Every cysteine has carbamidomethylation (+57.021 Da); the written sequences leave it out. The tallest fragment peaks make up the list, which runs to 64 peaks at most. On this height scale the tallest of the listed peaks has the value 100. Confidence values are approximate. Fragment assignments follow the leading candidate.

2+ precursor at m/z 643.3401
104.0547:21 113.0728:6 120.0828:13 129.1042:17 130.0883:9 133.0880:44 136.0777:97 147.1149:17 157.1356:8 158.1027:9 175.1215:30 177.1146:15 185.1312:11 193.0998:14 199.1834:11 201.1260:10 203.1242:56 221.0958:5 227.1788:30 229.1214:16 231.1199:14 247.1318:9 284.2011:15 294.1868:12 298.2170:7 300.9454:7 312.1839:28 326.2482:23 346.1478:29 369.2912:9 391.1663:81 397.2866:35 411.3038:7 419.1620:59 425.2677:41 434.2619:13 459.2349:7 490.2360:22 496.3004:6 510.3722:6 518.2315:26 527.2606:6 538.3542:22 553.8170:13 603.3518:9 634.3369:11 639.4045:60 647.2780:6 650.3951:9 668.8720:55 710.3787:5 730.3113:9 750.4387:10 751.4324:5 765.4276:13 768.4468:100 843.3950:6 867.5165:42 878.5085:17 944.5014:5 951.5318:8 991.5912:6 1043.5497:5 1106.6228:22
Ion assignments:
136.0777,imm Y
175.1215,y1
193.0998,internal GY-CO
199.1834,internal IL-CO
201.1260,internal VE-CO
221.0958,internal GY
227.1788,internal IL
229.1214,internal VE
312.1839,y2
391.1663,a4
419.1620,b4
425.2677,y3
434.2619,y7(2+)
490.2360,a5
518.2315,b5
538.3542,y4
634.3369,precursor-H2O(2+)
639.4045,y5
647.2780,b6
730.3113,b7-H2O
750.4387,y6-H2O
768.4468,y6
843.3950,b8-H2O
867.5165,y7
Peptide call: [Gln->pyro-Glu]-QSGYVETILHR (very high)
Modified residues: cyclisation to pyroglutamate on the N-terminus
Molecular formula: C57H88N16O18
Calculated monoisotopic mass: 1284.6463 Da
Bonds covered: 7 of 10
Protein: DNA polymerase I (polA, A0A1D2LXK9)
Position in protein: 762-772
Organism: Brochothrix thermosphacta
Measured neutral mass: 1284.666 Da

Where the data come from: The digesting enzyme was trypsin. Spectra were recorded on Q Exactive HF-X using HCD fragmentation.